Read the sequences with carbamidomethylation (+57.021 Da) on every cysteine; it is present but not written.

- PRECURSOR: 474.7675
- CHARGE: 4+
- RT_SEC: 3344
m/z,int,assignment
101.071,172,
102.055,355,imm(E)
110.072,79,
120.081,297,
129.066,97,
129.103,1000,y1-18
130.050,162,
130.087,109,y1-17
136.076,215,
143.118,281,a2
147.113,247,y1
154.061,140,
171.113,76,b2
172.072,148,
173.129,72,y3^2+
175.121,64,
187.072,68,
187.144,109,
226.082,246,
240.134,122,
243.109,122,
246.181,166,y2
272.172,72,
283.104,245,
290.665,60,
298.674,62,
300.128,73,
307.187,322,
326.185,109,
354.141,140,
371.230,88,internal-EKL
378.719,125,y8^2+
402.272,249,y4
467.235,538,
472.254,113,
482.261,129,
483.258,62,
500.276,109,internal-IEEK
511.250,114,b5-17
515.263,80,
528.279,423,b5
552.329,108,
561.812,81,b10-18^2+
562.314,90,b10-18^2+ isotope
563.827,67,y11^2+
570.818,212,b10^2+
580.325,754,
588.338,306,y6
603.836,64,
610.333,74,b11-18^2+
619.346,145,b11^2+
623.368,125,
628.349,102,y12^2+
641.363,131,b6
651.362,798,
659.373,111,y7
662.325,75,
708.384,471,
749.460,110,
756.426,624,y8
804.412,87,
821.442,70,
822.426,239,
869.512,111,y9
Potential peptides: {"GLKDNIEEKLPAGEGVVK": "99%"}
Monoisotopic mass: 1895.0364 Da
Cleavages seen: 12 of 17
Order not shown by the fragments: G1-L2, K3-N5, E8-K9, G13-E14

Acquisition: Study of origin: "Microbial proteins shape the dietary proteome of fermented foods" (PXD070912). Bead-beating lysis in 5% SDS, S-Trap digestion with trypsin, 1 µg peptides on 75 cm PepMap C18 nanoLC, 140 min gradient, Orbitrap Exploris 480 DDA top-15. The sample: material: tempeh; extract: SDS lysate, S-Trap tryptic peptides. Proteins were proteolysed with trypsin. Which instrument and fragmentation? Orbitrap Exploris 480 and HCD.